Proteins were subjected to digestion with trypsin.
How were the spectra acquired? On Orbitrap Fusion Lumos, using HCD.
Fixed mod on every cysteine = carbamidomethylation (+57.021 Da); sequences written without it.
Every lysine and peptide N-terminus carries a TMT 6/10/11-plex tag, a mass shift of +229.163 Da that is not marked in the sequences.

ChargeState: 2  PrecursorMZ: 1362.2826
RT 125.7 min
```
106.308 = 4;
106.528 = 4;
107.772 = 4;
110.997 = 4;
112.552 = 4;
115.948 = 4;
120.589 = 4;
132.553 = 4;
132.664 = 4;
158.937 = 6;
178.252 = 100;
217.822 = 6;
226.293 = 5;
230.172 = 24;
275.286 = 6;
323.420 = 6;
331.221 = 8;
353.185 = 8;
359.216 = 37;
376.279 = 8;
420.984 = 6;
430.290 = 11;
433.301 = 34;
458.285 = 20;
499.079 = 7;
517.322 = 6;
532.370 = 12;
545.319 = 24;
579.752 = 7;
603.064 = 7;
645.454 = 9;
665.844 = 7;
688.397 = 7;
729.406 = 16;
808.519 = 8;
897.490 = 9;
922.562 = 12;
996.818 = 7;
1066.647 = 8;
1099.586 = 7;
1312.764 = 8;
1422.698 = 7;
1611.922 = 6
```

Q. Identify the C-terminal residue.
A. K, that is, lysine.

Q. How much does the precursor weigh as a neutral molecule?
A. Using (m/z − 1.00728) × 2, the mass is 2722.551 Da.

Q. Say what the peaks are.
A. 376.279 y(1); 433.301 y(2); 532.370 y(3); 645.454 y(4); 808.519 y(5); 922.562 y(6); 359.216 b(1); 458.285 b(2); 545.319 b(3); 729.406 b(5); 897.490 b(7); 1099.586 b(9); 331.221 a(1); 430.290 a(2); 517.322 a(3); 353.185 internal PSPA; 230.172 tag ion

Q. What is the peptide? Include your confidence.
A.
1. EVSPSPATTLSIFELNYLVGK (almost certain)

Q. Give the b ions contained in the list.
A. b1, b2, b3, b5, b7 and b9.